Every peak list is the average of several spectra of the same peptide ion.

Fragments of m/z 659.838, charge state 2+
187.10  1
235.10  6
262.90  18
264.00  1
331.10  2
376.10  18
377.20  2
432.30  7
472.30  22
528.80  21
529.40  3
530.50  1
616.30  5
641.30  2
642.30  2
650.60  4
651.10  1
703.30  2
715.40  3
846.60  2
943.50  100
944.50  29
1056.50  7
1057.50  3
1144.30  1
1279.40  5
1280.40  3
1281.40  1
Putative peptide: MMIPMVNEVVR
ID confidence: confident, 99%
Mods: none | Chemical formula: C56H99N15O15S3 | Monoisotopic mass: 1317.6607 Da | Intensity explained: 86% | Protein: Fatty acid oxidation complex subunit alpha (fadB, P21177) | Location: 631-641 | Stretches of unproven order: P4-M5, N7-R11
Peaks accounted for:
943.50  y8+
944.50  y8+ isotope
472.30  y8++
528.80  y9++
376.10  b3+
262.90  b2+
1056.50  y9+
235.10  a2+
616.30  y5+
1057.50  y9+ isotope
715.40  y6+
703.30  b6+
377.20  b3+ isotope

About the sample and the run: The sample under study is from Escherichia coli. Fragmented by CID. Fragment masses are of low resolution, good to about 0.5 m/z.